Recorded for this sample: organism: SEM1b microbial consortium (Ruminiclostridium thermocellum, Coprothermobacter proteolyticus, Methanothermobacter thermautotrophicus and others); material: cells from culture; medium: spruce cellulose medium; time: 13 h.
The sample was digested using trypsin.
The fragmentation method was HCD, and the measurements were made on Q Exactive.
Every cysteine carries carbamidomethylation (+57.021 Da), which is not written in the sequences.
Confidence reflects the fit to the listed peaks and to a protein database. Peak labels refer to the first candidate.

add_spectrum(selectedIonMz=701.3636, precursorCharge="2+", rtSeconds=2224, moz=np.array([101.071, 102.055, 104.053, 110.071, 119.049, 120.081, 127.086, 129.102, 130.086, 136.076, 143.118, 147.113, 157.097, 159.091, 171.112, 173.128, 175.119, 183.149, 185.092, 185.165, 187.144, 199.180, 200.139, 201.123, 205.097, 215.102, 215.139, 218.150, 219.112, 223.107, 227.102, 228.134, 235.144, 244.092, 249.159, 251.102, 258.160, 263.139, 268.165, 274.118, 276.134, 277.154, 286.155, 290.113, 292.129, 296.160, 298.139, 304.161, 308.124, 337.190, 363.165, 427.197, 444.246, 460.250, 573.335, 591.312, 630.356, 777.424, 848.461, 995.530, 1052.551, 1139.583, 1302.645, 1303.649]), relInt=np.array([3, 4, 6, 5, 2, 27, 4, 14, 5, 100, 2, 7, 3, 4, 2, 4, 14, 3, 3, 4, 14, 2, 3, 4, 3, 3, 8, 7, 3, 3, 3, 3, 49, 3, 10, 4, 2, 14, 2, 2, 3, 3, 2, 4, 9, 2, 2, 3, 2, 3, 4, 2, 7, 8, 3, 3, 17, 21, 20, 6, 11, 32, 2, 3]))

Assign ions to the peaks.
175.12,y1 +R
304.16,y2 +E
460.25,y4 +GV
573.34,y5 +L
630.36,y6 +G
777.42,y7 +F
848.46,y8 +A
995.53,y9 +F
1052.55,y10 +G
1139.58,y11 +S
1302.65,y12 +Y
263.14,b2 +VY
235.14,a2
129.10,GV-CO internal
143.12,GL-CO internal
157.10,GV internal
171.11,GL internal
205.10,GF internal
219.11,FA internal
223.11,YS-CO internal
228.13,GLG internal
251.10,YS internal
274.12,SGF-H2O internal
276.13,GFA internal
290.11,YSG-H2O internal
292.13,SGF internal
308.12,YSG internal
363.17,SGFA internal
102.06,imm E
120.08,imm F
136.08,imm Y
1303.65,y12 iso1

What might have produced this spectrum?
VYSGFAFGLGVER - 99%

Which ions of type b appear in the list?
b2.